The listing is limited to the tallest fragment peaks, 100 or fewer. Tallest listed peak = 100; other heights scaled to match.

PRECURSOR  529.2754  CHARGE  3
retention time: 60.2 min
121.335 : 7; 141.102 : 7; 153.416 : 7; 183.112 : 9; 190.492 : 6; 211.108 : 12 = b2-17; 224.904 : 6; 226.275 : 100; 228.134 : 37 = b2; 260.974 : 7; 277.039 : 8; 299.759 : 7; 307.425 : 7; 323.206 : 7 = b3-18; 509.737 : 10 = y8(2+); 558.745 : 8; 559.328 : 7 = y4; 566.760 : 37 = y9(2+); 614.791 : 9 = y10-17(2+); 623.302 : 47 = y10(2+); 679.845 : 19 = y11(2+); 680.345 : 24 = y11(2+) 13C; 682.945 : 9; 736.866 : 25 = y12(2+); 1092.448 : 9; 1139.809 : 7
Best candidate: LNLINC(cam)SPDDIRR
Confidence: very high
Calculated mass: 1584.8042 Da | Matched intensity: 53% | Cleavages seen: 6 of 12 | Observed mass: 1584.804 Da | Order not fixed by the main ion series: C6-D9, D10-R13

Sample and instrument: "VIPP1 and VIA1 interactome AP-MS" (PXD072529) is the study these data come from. Organisms in this study: Synechocystis sp. PCC 6803 and Chlamydomonas reinhardtii. Conditions of this sample: extract: co-immunoprecipitation eluate, in-gel trypsin digest. The enzyme used for digestion was trypsin. The data were collected using HCD fragmentation.